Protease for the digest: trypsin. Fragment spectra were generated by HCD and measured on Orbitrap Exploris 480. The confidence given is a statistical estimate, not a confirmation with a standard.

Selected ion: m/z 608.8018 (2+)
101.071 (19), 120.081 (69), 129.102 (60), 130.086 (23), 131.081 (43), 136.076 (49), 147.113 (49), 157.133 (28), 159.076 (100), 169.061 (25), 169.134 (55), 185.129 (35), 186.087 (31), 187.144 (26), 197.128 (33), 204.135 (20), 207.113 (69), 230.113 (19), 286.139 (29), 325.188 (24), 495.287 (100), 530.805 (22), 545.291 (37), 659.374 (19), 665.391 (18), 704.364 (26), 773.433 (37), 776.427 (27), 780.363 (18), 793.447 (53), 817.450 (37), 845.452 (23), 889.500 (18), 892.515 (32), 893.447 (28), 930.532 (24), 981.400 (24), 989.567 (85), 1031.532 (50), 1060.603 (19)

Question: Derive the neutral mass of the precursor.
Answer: By the relation M = (m/z − 1.00728) × 2, M is 1215.589 Da.

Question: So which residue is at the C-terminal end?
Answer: Lysine, written K.

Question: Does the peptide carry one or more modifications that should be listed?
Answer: No, none to report.

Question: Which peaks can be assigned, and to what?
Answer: {"y(1) +K": 147.113, "y(2) +G": 204.135, "y(6)": 659.374, "y(7) +W": 845.452, "b(2) +GQ": 186.087, "y(1)-H2O": 129.102, "y(1)-NH3": 130.086, "b(2)-NH3": 169.061, "imm Q": 101.071}

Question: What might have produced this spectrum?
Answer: GQDAWNEVLGK
Estimated probability: 99%

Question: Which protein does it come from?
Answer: Glycosyl hydrolase family 92 (BILFYP9_03475, A0A6N2WGV0, Bacteroides intestinalis), residues 278 to 288 (not unique: other genes encoding it, 6).

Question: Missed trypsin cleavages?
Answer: No.